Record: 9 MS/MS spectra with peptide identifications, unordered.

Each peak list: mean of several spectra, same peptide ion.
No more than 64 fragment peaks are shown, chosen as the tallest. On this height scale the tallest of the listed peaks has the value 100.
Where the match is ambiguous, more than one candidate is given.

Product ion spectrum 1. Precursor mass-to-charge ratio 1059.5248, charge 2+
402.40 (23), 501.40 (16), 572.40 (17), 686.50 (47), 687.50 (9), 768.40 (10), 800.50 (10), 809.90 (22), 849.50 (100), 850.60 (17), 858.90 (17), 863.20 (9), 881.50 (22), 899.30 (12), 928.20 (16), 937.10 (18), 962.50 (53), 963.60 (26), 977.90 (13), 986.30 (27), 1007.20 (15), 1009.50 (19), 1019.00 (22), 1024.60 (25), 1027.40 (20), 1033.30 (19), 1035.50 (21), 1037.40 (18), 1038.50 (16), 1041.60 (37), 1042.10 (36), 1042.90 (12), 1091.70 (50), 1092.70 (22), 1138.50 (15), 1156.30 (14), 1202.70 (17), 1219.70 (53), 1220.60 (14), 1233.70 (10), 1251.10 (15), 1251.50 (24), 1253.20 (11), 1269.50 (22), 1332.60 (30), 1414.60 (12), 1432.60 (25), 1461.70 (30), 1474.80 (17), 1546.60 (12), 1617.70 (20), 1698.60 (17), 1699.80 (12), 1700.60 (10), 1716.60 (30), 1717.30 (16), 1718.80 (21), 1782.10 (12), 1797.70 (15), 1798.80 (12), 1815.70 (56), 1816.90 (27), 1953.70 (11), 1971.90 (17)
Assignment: TYASSM(+15.99)ELQELYNAVVGVK [0.99]
Ion assignments: 402.40 y4, 501.40 y5, 572.40 y6, 686.50 y7, 687.50 y7 iso1, 768.40 b7-H2O, 849.50 y8, 850.60 y8 iso1, 881.50 b8-H2O, 899.30 b8, 962.50 y9, 963.60 y9 iso1, 1009.50 b9-H2O or y18²⁺, 1027.40 b9, 1091.70 y10, 1092.70 y10 iso1, 1138.50 b10-H2O, 1156.30 b10, 1219.70 y11, 1220.60 y11 iso1, 1251.50 b11-H2O, 1269.50 b11, 1332.60 y12, 1414.60 b12-H2O, 1432.60 b12, 1461.70 y13, 1546.60 b13, 1617.70 b14, 1698.60 b15-H2O, 1716.60 b15, 1797.70 b16-H2O, 1815.70 b16, 1971.90 b18

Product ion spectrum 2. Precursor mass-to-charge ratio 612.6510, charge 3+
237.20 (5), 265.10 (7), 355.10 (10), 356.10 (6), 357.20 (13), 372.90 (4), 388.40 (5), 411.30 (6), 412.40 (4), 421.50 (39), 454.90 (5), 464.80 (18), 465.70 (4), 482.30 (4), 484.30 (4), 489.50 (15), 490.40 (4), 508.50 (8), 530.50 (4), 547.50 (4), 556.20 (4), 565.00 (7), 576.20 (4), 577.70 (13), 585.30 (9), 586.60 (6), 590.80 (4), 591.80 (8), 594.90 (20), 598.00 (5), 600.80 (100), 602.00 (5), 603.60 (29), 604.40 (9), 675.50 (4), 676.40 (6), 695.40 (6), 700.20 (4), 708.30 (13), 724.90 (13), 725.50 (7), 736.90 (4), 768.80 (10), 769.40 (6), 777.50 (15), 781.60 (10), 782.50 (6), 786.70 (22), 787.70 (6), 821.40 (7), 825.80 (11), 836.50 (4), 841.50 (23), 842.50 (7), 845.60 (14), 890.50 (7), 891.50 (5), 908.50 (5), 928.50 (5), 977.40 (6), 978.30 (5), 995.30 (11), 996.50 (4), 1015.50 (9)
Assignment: TYVTNELSSPEQVLQK [0.99]
Ion assignments: 265.10 b2, 388.40 y3, 421.50 y7²⁺, 464.80 y8²⁺, 565.00 y10²⁺, 708.30 b6, 724.90 b13²⁺, 736.90 y13²⁺, 777.50 y14-H2O²⁺, 781.60 b14²⁺, 786.70 y14²⁺, 821.40 b7, 841.50 y7, 842.50 y7 iso1, 845.60 b15²⁺, 908.50 b8, 928.50 y8, 995.30 b9, 1015.50 y9

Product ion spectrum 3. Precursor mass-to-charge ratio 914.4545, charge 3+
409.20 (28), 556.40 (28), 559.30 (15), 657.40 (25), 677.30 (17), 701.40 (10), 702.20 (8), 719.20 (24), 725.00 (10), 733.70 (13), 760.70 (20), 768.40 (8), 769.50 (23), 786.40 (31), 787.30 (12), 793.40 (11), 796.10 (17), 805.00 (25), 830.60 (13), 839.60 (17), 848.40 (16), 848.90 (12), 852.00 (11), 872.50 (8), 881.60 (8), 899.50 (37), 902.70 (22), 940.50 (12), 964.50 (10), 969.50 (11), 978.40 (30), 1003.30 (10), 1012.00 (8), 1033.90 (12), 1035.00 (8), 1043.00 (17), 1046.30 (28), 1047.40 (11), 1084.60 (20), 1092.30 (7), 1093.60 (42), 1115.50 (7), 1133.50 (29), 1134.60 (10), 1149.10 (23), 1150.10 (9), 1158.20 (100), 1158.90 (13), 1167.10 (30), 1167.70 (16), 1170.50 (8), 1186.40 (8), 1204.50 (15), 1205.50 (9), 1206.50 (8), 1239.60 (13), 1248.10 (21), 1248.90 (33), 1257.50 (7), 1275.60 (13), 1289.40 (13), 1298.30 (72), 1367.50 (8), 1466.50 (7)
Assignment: VASM(+15.99)QSVSGTGANFLAASFIETFYVK [0.99]
Ion assignments: 409.20 y3, 556.40 y4, 657.40 y5, 677.30 b14²⁺, 701.40 b7-H2O, 719.20 b7, 725.00 b15-H2O²⁺, 733.70 b15²⁺, 768.40 y13²⁺ or y6-H2O, 769.50 b16²⁺, 786.40 y6, 787.30 y6 iso1, 796.10 b17-H2O²⁺, 805.00 b17²⁺, 839.60 b18-H2O²⁺, 848.40 b18²⁺, 881.60 y7-H2O, 899.50 y7, 964.50 b10, 969.50 b20-H2O²⁺, 978.40 b20²⁺, 1012.00 y19²⁺, 1043.00 b21²⁺, 1046.30 y8, 1047.40 y8 iso1, 1084.60 b22-H2O²⁺, 1092.30 b12, 1093.60 b22²⁺, 1115.50 y9-H2O, 1133.50 y9, 1134.60 y9 iso1, 1158.20 b23-H2O²⁺, 1167.10 b23²⁺, 1186.40 y10-H2O, 1204.50 y10, 1205.50 y10 iso1, 1239.60 b24-H2O²⁺, 1248.90 b24²⁺, 1257.50 y11-H2O, 1275.60 y11, 1298.30 b25²⁺, 1466.50 b15

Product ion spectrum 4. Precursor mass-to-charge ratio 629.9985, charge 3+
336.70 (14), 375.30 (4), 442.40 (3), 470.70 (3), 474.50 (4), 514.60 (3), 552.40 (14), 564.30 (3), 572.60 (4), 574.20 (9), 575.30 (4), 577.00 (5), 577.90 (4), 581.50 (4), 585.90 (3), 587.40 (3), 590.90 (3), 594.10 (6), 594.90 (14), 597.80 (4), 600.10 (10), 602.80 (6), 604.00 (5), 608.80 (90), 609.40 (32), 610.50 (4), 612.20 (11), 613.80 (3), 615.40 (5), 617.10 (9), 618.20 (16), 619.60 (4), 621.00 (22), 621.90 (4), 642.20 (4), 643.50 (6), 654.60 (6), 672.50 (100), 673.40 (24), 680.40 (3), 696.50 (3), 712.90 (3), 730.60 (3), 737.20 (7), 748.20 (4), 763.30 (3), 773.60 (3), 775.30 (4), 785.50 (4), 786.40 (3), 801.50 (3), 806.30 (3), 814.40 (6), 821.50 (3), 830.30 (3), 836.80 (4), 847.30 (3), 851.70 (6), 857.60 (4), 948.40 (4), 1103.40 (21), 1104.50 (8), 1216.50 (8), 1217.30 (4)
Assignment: VENVSNPEAYIPTVLSR [0.99]
Ion assignments: 336.70 y6²⁺, 375.30 y3, 442.40 b4, 552.40 b10²⁺, 600.10 b11-H2O²⁺, 608.80 b11²⁺, 643.50 b6, 672.50 y6, 673.40 y6 iso1, 680.40 y12²⁺, 773.60 y14²⁺, 785.50 y7, 1103.40 b10, 1104.50 b10 iso1, 1216.50 b11, 1217.30 b11 iso1

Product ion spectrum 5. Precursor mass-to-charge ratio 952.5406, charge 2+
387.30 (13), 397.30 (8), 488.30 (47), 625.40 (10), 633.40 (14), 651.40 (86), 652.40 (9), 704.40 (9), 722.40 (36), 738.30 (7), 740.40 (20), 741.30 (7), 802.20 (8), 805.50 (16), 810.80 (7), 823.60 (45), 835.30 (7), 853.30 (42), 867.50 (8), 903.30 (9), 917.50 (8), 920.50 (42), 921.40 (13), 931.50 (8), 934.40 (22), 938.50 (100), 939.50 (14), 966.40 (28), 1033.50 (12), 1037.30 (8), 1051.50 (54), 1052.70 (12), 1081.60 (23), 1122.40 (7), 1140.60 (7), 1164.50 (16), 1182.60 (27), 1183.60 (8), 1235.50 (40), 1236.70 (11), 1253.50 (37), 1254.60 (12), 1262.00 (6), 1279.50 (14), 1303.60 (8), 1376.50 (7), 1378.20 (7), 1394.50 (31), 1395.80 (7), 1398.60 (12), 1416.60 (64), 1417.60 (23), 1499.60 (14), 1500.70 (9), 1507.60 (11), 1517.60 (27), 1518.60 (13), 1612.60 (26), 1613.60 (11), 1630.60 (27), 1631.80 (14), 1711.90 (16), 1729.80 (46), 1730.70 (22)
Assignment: VAILIDDLIDTAYTLVR [0.99]
Ion assignments: 387.30 y3, 397.30 b4, 488.30 y4, 625.40 b6, 633.40 y5-H2O, 651.40 y5, 652.40 y5 iso1, 704.40 y6-H2O, 722.40 y6, 740.40 b7, 741.30 b7 iso1, 810.80 y14²⁺, 823.60 y7, 835.30 b8-H2O, 853.30 b8, 867.50 y15²⁺, 903.30 y16²⁺, 938.50 y8, 939.50 y8 iso1, 966.40 b9, 1033.50 y9-H2O, 1051.50 y9, 1052.70 y9 iso1, 1081.60 b10, 1164.50 y10, 1182.60 b11, 1183.60 b11 iso1, 1235.50 b12-H2O, 1236.70 b12-H2O iso1, 1253.50 b12, 1254.60 b12 iso1, 1279.50 y11, 1376.50 y12-H2O, 1394.50 y12, 1398.60 b13-H2O, 1416.60 b13, 1417.60 b13 iso1, 1499.60 b14-H2O, 1500.70 b14-H2O iso1, 1507.60 y13, 1517.60 b14, 1518.60 b14 iso1, 1630.60 b15, 1711.90 b16-H2O, 1729.80 b16, 1730.70 b16 iso1

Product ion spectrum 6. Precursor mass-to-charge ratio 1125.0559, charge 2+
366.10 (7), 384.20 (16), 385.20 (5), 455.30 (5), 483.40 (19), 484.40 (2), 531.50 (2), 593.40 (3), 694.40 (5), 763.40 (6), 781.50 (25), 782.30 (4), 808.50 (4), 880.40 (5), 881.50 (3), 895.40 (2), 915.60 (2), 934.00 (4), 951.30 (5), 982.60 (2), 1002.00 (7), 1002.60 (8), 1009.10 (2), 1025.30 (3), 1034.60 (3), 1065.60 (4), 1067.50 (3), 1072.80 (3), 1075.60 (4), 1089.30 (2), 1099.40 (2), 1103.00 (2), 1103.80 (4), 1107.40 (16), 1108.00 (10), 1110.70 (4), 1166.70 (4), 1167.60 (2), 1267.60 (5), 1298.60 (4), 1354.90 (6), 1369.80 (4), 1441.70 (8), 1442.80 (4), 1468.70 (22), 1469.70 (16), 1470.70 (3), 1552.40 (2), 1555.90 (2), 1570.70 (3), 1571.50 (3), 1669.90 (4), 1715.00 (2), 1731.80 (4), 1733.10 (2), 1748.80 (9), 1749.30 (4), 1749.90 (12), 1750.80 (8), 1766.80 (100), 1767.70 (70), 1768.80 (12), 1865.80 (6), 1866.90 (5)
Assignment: VFHVPVESSTTNAVSTGNTSSK [0.99]
Ion assignments: 366.10 b3-H2O, 384.20 b3, 385.20 b3 iso1, 455.30 a4, 483.40 b4, 484.40 b4 iso1, 593.40 y6, 694.40 y7, 763.40 y8-H2O, 781.50 y8, 808.50 b7, 880.40 y9, 881.50 y9 iso1, 895.40 b8, 951.30 y10, 982.60 b9, 1002.00 y20²⁺, 1075.60 y21²⁺, 1267.60 y13, 1298.60 b12, 1369.80 b13, 1441.70 y15, 1442.80 y15 iso1, 1468.70 b14, 1469.70 b14 iso1, 1555.90 b15, 1570.70 y16, 1571.50 y16 iso1, 1669.90 y17, 1748.80 y18-H2O, 1749.90 y18-NH3, 1750.80 y18-NH3 iso1, 1766.80 y18, 1767.70 y18 iso1, 1865.80 y19, 1866.90 y19 iso1

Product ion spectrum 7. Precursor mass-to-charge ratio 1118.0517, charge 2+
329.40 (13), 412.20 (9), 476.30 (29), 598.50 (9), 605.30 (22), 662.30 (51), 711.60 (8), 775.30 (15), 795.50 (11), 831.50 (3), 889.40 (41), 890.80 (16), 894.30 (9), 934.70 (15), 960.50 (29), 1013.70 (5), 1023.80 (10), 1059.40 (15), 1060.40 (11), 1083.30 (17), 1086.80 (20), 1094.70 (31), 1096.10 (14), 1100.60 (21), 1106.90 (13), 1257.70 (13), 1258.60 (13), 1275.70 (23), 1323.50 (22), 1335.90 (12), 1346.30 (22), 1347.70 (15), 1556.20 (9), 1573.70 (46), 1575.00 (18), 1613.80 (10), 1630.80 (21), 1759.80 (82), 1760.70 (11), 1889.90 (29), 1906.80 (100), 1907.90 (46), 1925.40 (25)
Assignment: TVEGALELVEAYANLGEM(+15.99)PGR [0.90]
Ion assignments: 329.40 y3, 476.30 y4, 605.30 y5, 662.30 y6, 711.60 y13²⁺, 775.30 y7, 795.50 b8-H2O, 889.40 y8, 894.30 b9-H2O, 960.50 y9, 1013.70 a10, 1094.70 b11-H2O, 1257.70 b12-H2O, 1275.70 b12, 1323.50 y12, 1573.70 b15, 1613.80 b16-NH3, 1630.80 b16, 1759.80 b17, 1760.70 b17 iso1, 1889.90 b18-NH3, 1906.80 b18, 1907.90 b18 iso1

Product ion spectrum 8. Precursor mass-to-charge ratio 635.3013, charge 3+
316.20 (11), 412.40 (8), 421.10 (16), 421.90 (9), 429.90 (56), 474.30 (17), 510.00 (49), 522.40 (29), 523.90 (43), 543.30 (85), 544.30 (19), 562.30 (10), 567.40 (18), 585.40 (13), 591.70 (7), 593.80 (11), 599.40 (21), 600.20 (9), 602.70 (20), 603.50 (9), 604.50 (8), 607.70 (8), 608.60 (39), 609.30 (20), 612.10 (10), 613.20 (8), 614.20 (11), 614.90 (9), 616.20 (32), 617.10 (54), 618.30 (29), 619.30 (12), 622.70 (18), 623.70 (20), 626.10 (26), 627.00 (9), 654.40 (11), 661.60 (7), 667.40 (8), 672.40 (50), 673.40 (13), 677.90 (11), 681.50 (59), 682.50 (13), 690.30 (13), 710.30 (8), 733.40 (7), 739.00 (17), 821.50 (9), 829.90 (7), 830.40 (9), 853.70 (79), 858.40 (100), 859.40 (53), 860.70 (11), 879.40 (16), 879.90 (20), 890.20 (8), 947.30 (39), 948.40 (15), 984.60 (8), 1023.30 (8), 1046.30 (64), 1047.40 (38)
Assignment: VVDM(+15.99)HEYGVWEPEAVK [0.99]
Ion assignments: 429.90 y7²⁺, 474.30 b8²⁺, 523.90 b9²⁺, 543.30 y5, 544.30 y5 iso1, 607.70 b10-H2O²⁺, 617.10 b10²⁺, 672.40 y6, 673.40 y6 iso1, 681.50 b11²⁺, 829.90 b14²⁺, 853.70 y14²⁺, 858.40 y7, 859.40 y7 iso1, 879.40 b15²⁺, 890.20 b7, 947.30 b8, 948.40 b8 iso1, 1046.30 b9, 1047.40 b9 iso1

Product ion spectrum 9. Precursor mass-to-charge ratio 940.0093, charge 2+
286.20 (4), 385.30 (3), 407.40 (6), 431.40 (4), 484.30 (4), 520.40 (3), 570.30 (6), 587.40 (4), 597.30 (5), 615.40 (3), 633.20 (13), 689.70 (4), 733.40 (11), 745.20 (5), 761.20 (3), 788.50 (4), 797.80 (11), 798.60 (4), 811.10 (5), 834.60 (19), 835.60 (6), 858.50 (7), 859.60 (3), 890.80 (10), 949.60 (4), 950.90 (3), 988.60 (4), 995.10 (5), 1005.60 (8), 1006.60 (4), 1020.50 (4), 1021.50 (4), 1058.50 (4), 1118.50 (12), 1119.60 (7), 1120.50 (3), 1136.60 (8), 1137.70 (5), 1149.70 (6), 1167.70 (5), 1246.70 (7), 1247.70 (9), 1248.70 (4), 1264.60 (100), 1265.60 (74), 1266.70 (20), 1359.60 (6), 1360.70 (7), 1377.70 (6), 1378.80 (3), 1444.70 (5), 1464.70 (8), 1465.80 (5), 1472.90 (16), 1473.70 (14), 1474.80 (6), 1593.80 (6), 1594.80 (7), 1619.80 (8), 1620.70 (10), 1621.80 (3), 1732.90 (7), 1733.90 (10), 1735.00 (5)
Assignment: VWESLPFADRSAIFLK [0.99]
Ion assignments: 286.20 b2, 407.40 y3, 484.30 b4-H2O, 520.40 y4, 587.40 a5, 597.30 b5-H2O, 615.40 b5, 633.20 y11²⁺, 733.40 y13²⁺, 797.80 y14²⁺, 834.60 y7, 835.60 y7 iso1, 890.80 y15²⁺, 949.60 y8, 1020.50 y9, 1149.70 y10-H2O, 1167.70 y10, 1246.70 y11-H2O, 1247.70 y11-NH3, 1248.70 y11-NH3 iso1, 1264.60 y11, 1265.60 y11 iso1, 1359.60 b12, 1360.70 y12-NH3, 1377.70 y12, 1378.80 y12 iso1, 1444.70 a13, 1464.70 y13, 1465.80 y13 iso1, 1472.90 b13, 1593.80 y14, 1594.80 y14 iso1, 1619.80 b14, 1620.70 b14 iso1, 1732.90 b15

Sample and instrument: The sample is from Schizosaccharomyces pombe. Spectra were acquired by CID fragmentation. MS2 resolution: low (0.5 m/z tolerance).